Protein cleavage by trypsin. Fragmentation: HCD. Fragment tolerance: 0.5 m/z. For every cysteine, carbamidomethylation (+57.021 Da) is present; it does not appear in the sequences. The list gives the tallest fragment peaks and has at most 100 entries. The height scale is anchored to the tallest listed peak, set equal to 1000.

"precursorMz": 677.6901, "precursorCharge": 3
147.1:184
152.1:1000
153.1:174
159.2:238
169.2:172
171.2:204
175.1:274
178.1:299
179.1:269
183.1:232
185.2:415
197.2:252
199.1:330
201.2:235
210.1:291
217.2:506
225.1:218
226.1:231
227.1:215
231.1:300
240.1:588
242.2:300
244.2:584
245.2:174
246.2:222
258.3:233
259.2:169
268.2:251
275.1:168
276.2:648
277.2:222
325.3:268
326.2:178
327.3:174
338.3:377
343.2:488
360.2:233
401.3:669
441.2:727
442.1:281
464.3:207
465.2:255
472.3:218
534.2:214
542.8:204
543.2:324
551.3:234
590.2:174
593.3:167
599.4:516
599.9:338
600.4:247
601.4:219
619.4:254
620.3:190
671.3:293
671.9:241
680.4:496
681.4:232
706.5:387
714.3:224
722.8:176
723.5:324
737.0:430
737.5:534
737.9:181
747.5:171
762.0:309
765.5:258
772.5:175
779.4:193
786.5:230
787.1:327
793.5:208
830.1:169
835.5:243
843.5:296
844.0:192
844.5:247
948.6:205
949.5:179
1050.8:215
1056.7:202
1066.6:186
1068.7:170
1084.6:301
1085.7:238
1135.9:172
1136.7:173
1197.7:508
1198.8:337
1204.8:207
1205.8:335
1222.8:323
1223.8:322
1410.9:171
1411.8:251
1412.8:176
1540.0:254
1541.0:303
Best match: KFPSGTFEQISHLVNEVV
Estimated confidence: very strong, 99%
Alternatives: none
Modifications: none
Chemical formula: C93H143N23O28
Error: +0.6 ppm
Explained intensity: 15%
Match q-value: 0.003
Measured neutral mass: 2030.048 Da
Termini: one end was not made by the enzyme
Stretches of unproven order: K1-F2, S4-F7, E8-S11, V14-N15
Peak labels: b2+ (276.2), y2+ (217.2), b12++ (680.4), b13++ (737.0), y2-H2O+ (199.1), b11+ (1222.8), b15++ (843.5), b7+ (765.5), b2-H2O+ (258.3), y14++ or b14++ (786.5), b17-H2O++ (948.6), b7-H2O+ (747.5), y15++ (830.1)